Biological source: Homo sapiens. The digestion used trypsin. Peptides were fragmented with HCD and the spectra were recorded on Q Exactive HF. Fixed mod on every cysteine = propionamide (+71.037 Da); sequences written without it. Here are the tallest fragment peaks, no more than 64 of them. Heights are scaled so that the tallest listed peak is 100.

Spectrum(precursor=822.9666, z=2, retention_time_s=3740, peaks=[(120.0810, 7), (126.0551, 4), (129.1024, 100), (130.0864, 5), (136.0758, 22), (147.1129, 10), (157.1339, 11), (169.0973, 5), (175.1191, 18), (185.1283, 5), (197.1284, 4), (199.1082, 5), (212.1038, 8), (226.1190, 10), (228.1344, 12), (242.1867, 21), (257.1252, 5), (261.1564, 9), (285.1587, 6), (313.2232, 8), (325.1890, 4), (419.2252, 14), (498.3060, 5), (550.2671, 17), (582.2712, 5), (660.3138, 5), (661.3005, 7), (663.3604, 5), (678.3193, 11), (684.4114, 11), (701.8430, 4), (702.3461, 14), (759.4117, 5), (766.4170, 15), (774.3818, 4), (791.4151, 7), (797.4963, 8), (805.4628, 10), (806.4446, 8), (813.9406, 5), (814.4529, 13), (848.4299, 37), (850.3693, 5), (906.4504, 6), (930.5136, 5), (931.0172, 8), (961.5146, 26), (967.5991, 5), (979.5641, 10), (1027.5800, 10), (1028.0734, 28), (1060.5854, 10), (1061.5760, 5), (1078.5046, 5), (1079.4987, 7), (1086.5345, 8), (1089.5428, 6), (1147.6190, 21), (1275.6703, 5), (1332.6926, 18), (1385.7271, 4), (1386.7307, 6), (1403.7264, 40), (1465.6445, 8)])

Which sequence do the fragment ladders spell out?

From precursor m/z 822.9666 and charge 2+, the neutral mass comes to 1643.919 Da.

y series, read from the C-terminus, beginning at water plus a proton (19.018):
y1 147.1129: +128.0951 = K
y2 261.1564: +114.0435 = N
y4 419.2252: +158.0688 = a gap, perhaps A + S, or G + T
y5 550.2671: +131.0419 = M
y6 678.3193: +128.0522 = Q
y7 791.4151: +113.0958 = L/I
y8 848.4299: +57.0148 = G
y9 961.5146: +113.0847 = L/I
y10 1060.5854: +99.0708 = V
y11 1147.6190: +87.0336 = S
y12 1275.6703: +128.0513 = Q
y13 1332.6926: +57.0223 = G
y14 1403.7264: +71.0338 = A
Final y -> MH+: 241.20 = an open gap

The b series goes from the N-terminus, and its starting value is a proton (1.007):
b2 242.1867: +241.1794 = a gap, perhaps K + L/I
b3 313.2232: +71.0365 = A
b5 498.3060: +185.0828 = a gap, perhaps A + N, or G + Q
b7 684.4114: +186.1054 = a gap, perhaps S + V
b8 797.4963: +113.0849 = L/I
b10 967.5991: +170.1028 = a gap, perhaps A + V, or G + L/I

Together the steps give <241.1794>AGQSVLGLQM<158.0688>NK, with each open stretch written as its mass. I and L are not distinguished.

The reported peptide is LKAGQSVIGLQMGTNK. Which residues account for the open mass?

241.1794 = LK (calculated 241.179)
158.0688 = GT (calculated 158.069)
The peptide's calculated mass is 1643.903 Da.

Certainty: confident, 99%
Ion assignments:
m/z 129.1024: y1-H2O
m/z 130.0864: y1-NH3
m/z 147.1129: y1
m/z 242.1867: b2
m/z 257.1252: int. AGQ
m/z 261.1564: y2
m/z 313.2232: b3
m/z 419.2252: y4
m/z 498.3060: b5
m/z 550.2671: y5
m/z 660.3138: y6-H2O
m/z 661.3005: y6-NH3
m/z 678.3193: y6
m/z 684.4114: b7
m/z 766.4170: y15 2+
m/z 774.3818: y7-NH3
m/z 791.4151: y7
m/z 797.4963: b8
m/z 814.4529: precursor-NH3 2+
m/z 848.4299: y8
m/z 961.5146: y9
m/z 967.5991: b10
m/z 1060.5854: y10
m/z 1147.6190: y11
m/z 1275.6703: y12
m/z 1332.6926: y13
m/z 1385.7271: y14-H2O
m/z 1386.7307: y14-H2O isotope
m/z 1403.7264: y14